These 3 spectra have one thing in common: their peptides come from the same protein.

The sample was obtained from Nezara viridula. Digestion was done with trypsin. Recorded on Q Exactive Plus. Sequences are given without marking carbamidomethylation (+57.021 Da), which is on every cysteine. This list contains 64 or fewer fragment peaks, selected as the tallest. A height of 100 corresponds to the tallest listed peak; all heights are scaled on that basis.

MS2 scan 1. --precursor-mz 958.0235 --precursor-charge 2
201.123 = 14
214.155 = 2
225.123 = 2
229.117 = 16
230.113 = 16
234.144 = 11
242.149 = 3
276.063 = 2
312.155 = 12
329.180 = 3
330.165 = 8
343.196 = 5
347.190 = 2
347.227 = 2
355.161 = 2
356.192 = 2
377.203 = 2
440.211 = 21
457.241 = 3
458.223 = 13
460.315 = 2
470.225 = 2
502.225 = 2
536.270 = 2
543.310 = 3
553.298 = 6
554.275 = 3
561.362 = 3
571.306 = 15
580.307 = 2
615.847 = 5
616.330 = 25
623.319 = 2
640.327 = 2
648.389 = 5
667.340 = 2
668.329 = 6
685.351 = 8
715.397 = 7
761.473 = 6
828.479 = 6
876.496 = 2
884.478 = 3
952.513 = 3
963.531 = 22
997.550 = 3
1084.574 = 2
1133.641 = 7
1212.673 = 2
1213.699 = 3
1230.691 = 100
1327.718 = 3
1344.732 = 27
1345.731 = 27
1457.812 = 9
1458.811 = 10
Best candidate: DLTQLNPGISDLSTLISK
Estimated probability: 0.99
Interpreted peaks: 234.144 y2; 347.227 y3; 460.315 y4; 561.362 y5; 648.389 y6; 761.473 y7; 876.496 y8; 963.531 y9; 1133.641 y11; 1230.691 y12; 615.847 y12++; 1344.732 y13; 1457.812 y14; 229.117 b2; 330.165 b3; 458.223 b4; 571.306 b5; 685.351 b6; 952.513 b9; 1212.673 y12-H2O; 1327.718 y13-NH3; 312.155 b3-H2O; 440.211 b4-H2O; 553.298 b5-H2O; 554.275 b5-NH3; 667.340 b6-H2O; 668.329 b6-NH3; 201.123 a2; 543.310 a5; 214.155 internal QL-CO; 230.113 internal TQ; 242.149 internal QL; 343.196 internal LTQ; 356.192 internal QLN; 457.241 internal TQLN; 470.225 internal PGISD; 1345.731 y13 isotope; 1458.811 y14 isotope
Further peaks fit a co-eluting peptide: NEAGTIVNFPGAEPYSGENLMYEECDILVPAATEK [z=4] - 377.203 y3; 616.330 y6; 715.397 y7; 828.479 y8

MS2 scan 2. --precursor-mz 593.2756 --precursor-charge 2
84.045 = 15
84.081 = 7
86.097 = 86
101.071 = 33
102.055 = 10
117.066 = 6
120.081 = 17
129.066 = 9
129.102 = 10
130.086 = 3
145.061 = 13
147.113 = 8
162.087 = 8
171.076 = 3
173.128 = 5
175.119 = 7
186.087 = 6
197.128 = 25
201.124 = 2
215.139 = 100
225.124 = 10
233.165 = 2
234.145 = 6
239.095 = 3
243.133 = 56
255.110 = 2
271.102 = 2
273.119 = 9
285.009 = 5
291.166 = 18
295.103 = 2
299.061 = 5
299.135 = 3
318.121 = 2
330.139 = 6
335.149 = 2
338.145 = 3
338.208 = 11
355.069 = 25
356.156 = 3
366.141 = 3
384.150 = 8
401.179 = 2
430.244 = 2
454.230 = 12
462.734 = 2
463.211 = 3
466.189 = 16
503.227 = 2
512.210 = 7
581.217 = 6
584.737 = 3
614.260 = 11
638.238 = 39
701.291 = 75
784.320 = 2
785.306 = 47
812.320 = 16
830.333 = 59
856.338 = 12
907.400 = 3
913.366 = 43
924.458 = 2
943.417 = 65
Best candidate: EILESCYGSK
Estimated probability: 0.99
Interpreted peaks: 147.113 y1; 234.145 y2; 291.166 y3; 454.230 y4; 614.260 y5; 701.291 y6; 830.333 y7; 943.417 y8; 243.133 b2; 129.102 y1-H2O; 130.086 y1-NH3; 812.320 y7-H2O; 463.211 y8-H2O++; 225.124 b2-H2O; 338.208 b3-H2O; 102.055 a1; 215.139 a2; 117.066 internal GS-CO; 145.061 internal GS; 84.045 immonium E-H2O; 84.081 immonium K-NH3; 86.097 immonium L/I

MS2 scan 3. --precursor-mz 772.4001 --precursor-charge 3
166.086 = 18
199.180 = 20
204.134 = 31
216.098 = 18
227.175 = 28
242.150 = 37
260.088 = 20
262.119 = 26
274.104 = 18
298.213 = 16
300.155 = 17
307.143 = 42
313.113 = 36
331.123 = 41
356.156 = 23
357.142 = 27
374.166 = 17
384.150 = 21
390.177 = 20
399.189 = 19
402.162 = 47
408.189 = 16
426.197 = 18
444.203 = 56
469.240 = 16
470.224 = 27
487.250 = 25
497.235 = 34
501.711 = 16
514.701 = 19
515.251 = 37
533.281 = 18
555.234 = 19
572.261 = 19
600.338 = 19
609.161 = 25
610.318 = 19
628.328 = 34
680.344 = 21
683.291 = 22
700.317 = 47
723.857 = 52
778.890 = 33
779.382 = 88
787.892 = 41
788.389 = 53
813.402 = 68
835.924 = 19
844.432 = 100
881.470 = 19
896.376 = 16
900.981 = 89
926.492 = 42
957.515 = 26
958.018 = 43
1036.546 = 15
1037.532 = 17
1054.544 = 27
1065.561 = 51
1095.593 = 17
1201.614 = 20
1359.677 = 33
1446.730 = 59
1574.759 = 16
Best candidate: AGSDALLIQSGTFQLLQQHCK
Estimated probability: 0.99
Interpreted peaks: 307.143 y2; 444.203 y3; 572.261 y4; 700.317 y5; 813.402 y6; 926.492 y7; 1054.544 y8; 1201.614 y9; 1359.677 y11; 680.344 y11++; 1446.730 y12; 723.857 y12++; 1574.759 y13; 787.892 y13++; 844.432 y14++; 900.981 y15++; 957.515 y16++; 216.098 b3; 331.123 b4; 402.162 b5; 515.251 b6; 628.328 b7; 555.234 y4-NH3; 683.291 y5-NH3; 1037.532 y8-NH3; 778.890 y13-H2O++; 779.382 y13-NH3++; 835.924 y14-NH3++; 313.113 b4-H2O; 384.150 b5-H2O; 497.235 b6-H2O; 610.318 b7-H2O; 374.166 a5; 487.250 a6; 600.338 a7; 199.180 internal LL-CO; 227.175 internal LL; 242.150 internal IQ; 260.088 internal GSD; 274.104 internal SDA; 298.213 internal ALL; 300.155 internal DAL; 788.389 y13++ isotope; 958.018 y16++ isotope

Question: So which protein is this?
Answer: Farnesyl pyrophosphate synthase (FPPS, A0A386JVA3).

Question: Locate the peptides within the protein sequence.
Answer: DLTQLNPGISDLSTLISK (83-100), AGSDALLIQSGTFQLLQQHCK (181-201), EILESCYGSK (334-343).

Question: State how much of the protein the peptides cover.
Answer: 49 of 403 residues (12%).